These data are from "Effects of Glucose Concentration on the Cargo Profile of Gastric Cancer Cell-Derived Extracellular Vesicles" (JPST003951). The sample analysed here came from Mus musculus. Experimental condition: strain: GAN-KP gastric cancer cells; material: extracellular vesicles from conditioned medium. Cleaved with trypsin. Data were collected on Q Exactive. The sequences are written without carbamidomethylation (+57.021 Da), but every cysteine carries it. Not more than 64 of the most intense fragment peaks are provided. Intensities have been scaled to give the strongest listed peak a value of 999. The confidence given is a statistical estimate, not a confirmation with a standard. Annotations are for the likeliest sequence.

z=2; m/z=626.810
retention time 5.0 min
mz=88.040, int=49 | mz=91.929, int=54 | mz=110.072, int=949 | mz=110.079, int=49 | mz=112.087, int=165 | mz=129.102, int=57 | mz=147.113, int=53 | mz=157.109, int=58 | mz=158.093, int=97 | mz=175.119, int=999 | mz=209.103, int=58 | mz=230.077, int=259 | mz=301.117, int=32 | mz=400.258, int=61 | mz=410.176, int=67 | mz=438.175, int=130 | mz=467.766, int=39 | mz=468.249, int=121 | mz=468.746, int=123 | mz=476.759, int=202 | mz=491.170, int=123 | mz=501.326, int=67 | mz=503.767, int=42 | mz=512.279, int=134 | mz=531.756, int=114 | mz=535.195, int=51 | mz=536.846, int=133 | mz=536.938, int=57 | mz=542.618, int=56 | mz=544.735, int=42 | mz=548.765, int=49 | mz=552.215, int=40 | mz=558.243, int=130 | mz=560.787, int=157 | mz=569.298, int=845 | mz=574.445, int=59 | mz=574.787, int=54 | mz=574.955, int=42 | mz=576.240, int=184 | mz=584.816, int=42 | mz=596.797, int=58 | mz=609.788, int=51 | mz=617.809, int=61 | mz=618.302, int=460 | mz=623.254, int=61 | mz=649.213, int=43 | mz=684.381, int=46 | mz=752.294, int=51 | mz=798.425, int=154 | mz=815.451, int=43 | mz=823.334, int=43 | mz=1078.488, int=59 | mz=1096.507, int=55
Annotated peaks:
175.119: y1
501.326: y4
815.451: y7
476.759: y8²⁺
512.279: y9²⁺
569.298: y10²⁺
230.077: b2
301.117: b3
438.175: b4
552.215: b5
623.254: b6
752.294: b7
823.334: b8
157.109: y1-H2O
158.093: y1-NH3
684.381: y6-NH3
798.425: y7-NH3
468.249: y8-NH3²⁺
503.767: y9-NH3²⁺
560.787: y10-NH3²⁺
535.195: b5-NH3
88.040: a1
410.176: a4
617.809: parent-H2O²⁺
618.302: parent-NH3²⁺
209.103: int(AH)
110.072: H immonium
112.087: R-NH3 immonium
Peptide: DNAHNAEAVRR
Certainty: 99%
Next best: none
Modified residues: none
Theoretical neutral mass: 1251.6068 Da
Intensity explained: 75%
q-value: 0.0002
Organism: Mus musculus
Residues the ladder does not order: V9-R10